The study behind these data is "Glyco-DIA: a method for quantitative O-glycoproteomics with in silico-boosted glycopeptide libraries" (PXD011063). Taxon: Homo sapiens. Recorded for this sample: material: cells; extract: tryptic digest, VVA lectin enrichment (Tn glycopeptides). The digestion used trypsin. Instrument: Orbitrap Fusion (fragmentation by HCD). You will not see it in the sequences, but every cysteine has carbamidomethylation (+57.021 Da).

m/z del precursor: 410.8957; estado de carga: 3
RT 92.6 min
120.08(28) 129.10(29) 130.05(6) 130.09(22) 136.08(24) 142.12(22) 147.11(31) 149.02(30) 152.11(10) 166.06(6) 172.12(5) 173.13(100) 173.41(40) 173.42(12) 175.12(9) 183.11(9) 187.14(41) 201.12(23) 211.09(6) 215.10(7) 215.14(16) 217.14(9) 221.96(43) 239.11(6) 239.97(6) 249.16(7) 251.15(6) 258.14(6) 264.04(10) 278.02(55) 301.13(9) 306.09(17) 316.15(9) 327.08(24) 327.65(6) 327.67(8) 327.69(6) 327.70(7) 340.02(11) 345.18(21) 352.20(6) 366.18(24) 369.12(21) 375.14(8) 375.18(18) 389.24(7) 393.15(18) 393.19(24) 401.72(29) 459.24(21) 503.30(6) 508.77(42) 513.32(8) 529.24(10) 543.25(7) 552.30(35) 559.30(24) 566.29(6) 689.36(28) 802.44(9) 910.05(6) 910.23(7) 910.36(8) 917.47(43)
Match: LTVDLHYLEK
Reliability: 0.99
Modified residues: none
Elemental formula: C57H91N13O17
Intensity explained: 41%
Protein match: HAUS augmin-like complex subunit 6 (HAUS6, Q7Z4H7)
Position in protein: 330-339
Organism: Homo sapiens
Precursor neutral mass: 1229.665 Da
Order not fixed by the main ion series: L8-E9
What each peak is:
y1	147.11
y3	389.24
y4	552.30
y5	689.36
y5^2	345.18
y6	802.44
y6^2	401.72
y7	917.47
y7^2	459.24
y8^2	508.77
y9^2	559.30
b2	215.14
y1-H2O	129.10
y1-NH3	130.09
y2-H2O	258.14
a2	187.14
int TVD	316.15
int DLH	366.18
int DLHY	529.24
int HYLE	543.25
imm Y	136.08